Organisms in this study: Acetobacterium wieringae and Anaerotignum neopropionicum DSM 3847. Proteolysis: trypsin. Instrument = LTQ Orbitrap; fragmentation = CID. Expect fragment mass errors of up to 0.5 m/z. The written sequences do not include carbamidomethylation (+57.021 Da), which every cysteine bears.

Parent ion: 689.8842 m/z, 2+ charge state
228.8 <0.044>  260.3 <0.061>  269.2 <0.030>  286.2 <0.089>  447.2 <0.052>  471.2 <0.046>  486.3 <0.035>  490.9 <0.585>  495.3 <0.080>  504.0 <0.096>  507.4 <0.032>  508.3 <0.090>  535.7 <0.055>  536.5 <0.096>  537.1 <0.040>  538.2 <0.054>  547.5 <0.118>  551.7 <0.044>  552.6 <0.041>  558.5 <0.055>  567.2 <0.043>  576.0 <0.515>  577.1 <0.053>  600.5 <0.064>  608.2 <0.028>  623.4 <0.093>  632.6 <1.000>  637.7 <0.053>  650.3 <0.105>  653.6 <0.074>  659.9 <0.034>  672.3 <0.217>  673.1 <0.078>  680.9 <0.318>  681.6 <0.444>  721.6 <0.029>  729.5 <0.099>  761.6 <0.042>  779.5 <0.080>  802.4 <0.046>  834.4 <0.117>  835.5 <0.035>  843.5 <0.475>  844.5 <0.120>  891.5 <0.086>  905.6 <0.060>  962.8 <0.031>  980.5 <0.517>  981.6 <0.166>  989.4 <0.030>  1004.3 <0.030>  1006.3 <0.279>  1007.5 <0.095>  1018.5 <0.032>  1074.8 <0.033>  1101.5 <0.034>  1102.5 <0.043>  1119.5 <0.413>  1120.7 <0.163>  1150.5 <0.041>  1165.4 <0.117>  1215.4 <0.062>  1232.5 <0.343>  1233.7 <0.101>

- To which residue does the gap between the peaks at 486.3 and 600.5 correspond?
  Taking the difference yields 114.2, in agreement with asparagine (N), residue mass 114.0.

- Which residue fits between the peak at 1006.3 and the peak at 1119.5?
  Measured gap 113.2 versus residue mass 113.1: a match to leucine or isoleucine (L/I).

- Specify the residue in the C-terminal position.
  That is lysine (K).

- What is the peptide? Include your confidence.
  {"DLGLHNENLILK": "90%"}

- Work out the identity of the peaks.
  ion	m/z
y2	260.3
y4	486.3
y5	600.5
y6	729.5
y7	843.5
y8	980.5
y8^2+	490.9
y9^2+	547.5
y10	1150.5
y10^2+	576.0
y11^2+	632.6
b3	286.2
b5	536.5
b6	650.3
b7	779.5
b9	1006.3
b9^2+	504.0
b10	1119.5
b11	1232.5
y11-H2O^2+	623.4
b9-NH3	989.4
b10-H2O	1101.5
b10-NH3	1102.5
a5	508.3
p-H2O^2+	680.9
y7 isotope	844.5
y8 isotope	981.6
b9 isotope	1007.5
b10 isotope	1120.7
b11 isotope	1233.7

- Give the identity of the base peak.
  Peak m/z 632.6 -> y11^2+: the last 11 residues (LGLHNENLILK), charge 2+.

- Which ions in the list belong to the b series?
  b3, b5, b6, b7, b9, b10 and b11.